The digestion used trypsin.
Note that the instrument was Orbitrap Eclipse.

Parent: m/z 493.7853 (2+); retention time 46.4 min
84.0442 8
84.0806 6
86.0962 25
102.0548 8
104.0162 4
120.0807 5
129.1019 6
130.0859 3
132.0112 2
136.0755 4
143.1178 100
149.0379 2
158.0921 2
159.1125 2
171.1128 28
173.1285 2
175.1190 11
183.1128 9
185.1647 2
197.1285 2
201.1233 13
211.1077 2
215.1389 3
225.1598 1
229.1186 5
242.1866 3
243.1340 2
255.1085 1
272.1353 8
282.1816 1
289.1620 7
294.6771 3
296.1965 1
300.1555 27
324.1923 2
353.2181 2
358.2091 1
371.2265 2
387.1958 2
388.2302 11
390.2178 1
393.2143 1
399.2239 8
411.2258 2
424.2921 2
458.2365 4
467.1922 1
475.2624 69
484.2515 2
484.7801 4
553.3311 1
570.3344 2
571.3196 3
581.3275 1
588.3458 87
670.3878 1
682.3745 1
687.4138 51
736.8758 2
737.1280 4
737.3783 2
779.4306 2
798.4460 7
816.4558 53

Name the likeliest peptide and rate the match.
GIEVISVNR
ID confidence: firm, 99%
Alternative assignments: nothing close

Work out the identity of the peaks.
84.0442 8 Imm-E-H2O
84.0806 6 ?
86.0962 25 Imm-L/I
102.0548 8 Imm-E
104.0162 4 ?
120.0807 5 ?
129.1019 6 ?
130.0859 3 ?
132.0112 2 ?
136.0755 4 ?
143.1178 100 a2
149.0379 2 ?
158.0921 2 y1-NH3
159.1125 2 ?
171.1128 28 b2
173.1285 2 internal IS-CO
175.1190 11 y1
183.1128 9 internal IS-H2O
185.1647 2 ?
197.1285 2 ?
201.1233 13 internal IS
211.1077 2 internal EV-H2O
215.1389 3 internal IE-CO
225.1598 1 ?
229.1186 5 internal EV
242.1866 3 ?
243.1340 2 internal IE
255.1085 1 ?
272.1353 8 y2-NH3
282.1816 1 ?
289.1620 7 y2
294.6771 3 y5^2
296.1965 1 ?
300.1555 27 b3
324.1923 2 ?
353.2181 2 ?
358.2091 1 ?
371.2265 2 a4
387.1958 2 ?
388.2302 11 y3
390.2178 1 ?
393.2143 1 ?
399.2239 8 b4
411.2258 2 ?
424.2921 2 ?
458.2365 4 y4-NH3
467.1922 1 ?
475.2624 69 y4
484.2515 2 ?
484.7801 4 parent-H2O^2
553.3311 1 ?
570.3344 2 y5-H2O
571.3196 3 y5-NH3
581.3275 1 b6-H2O
588.3458 87 y5
670.3878 1 y6-NH3
682.3745 1 ?
687.4138 51 y6
736.8758 2 ?
737.1280 4 ?
737.3783 2 ?
779.4306 2 ?
798.4460 7 y7-H2O
816.4558 53 y7

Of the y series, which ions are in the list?
y1, y2, y3, y4, y5, y6 and y7.

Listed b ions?
b2, b3 and b4.

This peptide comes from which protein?
NAD(P)-binding domain-containing protein (KIW84_024032, A0A9D4YFR8, Pisum sativum), residues 90 to 98.

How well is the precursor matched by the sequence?
Taking 493.7851 as the calculated m/z, the error equals +0.4 ppm.